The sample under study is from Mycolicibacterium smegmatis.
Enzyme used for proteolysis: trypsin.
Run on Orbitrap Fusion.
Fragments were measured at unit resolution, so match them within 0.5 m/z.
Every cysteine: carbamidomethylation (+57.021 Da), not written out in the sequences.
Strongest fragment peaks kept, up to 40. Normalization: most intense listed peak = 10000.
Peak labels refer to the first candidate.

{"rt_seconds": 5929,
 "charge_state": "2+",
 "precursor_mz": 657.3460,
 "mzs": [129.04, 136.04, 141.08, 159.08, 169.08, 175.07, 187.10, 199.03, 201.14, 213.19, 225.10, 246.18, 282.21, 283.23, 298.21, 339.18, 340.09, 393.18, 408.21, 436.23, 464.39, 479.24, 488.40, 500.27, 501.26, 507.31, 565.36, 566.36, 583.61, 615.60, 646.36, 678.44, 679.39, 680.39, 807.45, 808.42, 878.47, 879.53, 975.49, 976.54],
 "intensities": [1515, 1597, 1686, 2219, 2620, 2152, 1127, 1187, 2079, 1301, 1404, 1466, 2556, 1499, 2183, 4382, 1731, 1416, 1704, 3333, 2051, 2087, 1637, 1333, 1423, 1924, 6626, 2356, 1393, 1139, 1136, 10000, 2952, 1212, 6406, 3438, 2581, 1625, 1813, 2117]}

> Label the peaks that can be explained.
175.07 y1, 246.18 y2, 393.18 y3, 464.39 y4, 565.36 y5, 678.44 y6, 807.45 y7, 878.47 y8, 975.49 y9, 488.40 y9 2+, 225.10 b2, 282.21 b3, 339.18 b4, 436.23 b5, 507.31 b6, 408.21 a5, 479.24 a6 or y9-H2O 2+, 566.36 y5 iso1, 679.39 y6 iso1, 808.42 y7 iso1, 879.53 y8 iso1

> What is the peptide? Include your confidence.
[Gln->pyro-Glu]-QIGGPAEITAFAR [confident]